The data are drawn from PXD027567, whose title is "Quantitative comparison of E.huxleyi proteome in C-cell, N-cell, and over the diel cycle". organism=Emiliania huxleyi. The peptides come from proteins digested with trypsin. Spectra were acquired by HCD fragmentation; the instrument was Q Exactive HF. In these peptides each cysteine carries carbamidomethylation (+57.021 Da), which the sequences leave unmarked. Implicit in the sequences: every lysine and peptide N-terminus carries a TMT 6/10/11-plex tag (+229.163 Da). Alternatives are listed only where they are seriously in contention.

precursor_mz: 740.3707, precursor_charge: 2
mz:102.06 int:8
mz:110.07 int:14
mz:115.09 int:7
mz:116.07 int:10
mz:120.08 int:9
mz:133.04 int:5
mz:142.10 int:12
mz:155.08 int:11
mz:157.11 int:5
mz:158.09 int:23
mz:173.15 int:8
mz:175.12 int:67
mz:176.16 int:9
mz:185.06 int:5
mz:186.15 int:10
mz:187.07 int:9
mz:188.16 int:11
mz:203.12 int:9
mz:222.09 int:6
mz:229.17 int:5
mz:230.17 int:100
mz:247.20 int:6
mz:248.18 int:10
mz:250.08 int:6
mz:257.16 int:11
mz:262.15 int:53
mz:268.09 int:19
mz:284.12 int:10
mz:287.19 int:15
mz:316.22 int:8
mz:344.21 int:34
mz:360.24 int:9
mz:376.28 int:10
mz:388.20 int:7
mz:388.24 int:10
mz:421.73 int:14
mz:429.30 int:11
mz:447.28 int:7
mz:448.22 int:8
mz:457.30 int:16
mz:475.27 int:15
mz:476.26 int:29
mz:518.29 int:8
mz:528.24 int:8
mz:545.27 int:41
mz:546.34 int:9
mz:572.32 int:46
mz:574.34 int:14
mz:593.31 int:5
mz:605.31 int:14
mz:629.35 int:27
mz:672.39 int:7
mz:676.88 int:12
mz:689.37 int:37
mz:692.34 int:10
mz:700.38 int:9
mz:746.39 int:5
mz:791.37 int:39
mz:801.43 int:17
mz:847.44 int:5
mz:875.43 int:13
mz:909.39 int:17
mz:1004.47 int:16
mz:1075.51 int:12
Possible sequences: {"GTSVDGEEAMVR": "very strong, 99%"}
Elemental formula: C57[13C]4H103N16[15N]O23S | Bond coverage: 10 of 11 | Protein: Tr-type G domain-containing protein (EHUX00137_LOCUS10795, A0A7S3RYX1) | Taxon: Emiliania huxleyi | Precursor neutral mass: 1478.727 Da | Order not shown by the fragments: M10-V11
Peaks accounted for: 102.06: Imm-E | 157.11: y1-H2O | 158.09: y1-NH3 | 175.12: y1 | 230.17: whole tag | 257.16: y2-NH3 | 287.19: b1 | 360.24: a2 | 388.20: y3-NH3 | 388.24: b2 | 447.28: a3 | 475.27: b3 | 476.26: y4 | 546.34: a4 | 574.34: b4 | 605.31: y5 | 689.37: b5 | 746.39: b6 | 791.37: y7 | 847.44: a7 | 875.43: b7 | 1004.47: b8 | 1075.51: b9
Another precursor seems to contribute: NLDGAM(ox)SDM(ox)NGCFPGESR, 3+, precursor 740.32. Ions: 262.15: y2 | 448.22: y4 | 457.30: b2 | 545.27: y5 | 572.32: b3 | 629.35: b4 | 692.34: y6 | 700.38: b5 | 909.39: y8